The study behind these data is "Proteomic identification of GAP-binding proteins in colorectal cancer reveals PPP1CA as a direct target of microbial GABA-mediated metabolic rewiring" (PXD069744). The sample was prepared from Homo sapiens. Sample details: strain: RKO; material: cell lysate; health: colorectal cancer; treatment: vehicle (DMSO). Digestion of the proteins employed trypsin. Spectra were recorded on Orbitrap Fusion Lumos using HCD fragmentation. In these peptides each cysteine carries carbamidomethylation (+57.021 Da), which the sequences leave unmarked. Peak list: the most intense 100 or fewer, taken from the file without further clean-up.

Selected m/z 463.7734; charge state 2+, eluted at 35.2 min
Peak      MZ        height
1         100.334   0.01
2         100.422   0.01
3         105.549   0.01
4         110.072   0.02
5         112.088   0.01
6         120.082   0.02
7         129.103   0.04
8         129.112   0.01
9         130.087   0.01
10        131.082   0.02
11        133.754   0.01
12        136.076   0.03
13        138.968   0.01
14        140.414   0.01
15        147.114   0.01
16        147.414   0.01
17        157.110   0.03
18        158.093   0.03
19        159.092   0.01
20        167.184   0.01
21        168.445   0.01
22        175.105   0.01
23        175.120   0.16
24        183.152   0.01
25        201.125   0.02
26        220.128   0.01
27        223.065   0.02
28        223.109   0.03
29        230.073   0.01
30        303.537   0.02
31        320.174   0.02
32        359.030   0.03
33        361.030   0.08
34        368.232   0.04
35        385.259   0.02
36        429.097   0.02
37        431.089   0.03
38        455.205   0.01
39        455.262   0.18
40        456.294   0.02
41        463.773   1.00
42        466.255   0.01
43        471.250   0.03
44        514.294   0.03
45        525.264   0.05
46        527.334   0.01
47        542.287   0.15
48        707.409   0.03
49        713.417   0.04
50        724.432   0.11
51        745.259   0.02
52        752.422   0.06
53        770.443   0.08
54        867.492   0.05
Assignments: 175.120 is y1 | 385.259 is y3 | 456.294 is y4 | 527.334 is y5 | 713.417 is y6 | 770.443 is y7 | 471.250 is b4 | 542.287 is b5 | 320.174 is b6(2+) | 752.422 is b7 | 157.110 is y1-18 | 158.093 is y1-17 | 368.232 is y3-17 | 525.264 is b5-17 | 129.112 is a1 | 514.294 is a5 | 724.432 is a7 | 455.262 is prec-17(2+) | 463.773 is prec(2+) | 112.088 is imm R-17 | 159.092 is imm W
Putative peptide: RGWAAPIR
Posterior probability: 0.99
Could also be: none found
PTMs: none
Molecular formula: C42H67N15O9
Intensity explained: 76%
Bonds covered: 7 of 7
From protein: Haloacid dehalogenase-like hydrolase domain-containing 5 (HDHD5, Q9BXW7)
Position in protein: 299-306
Residues whose order the peaks leave open: none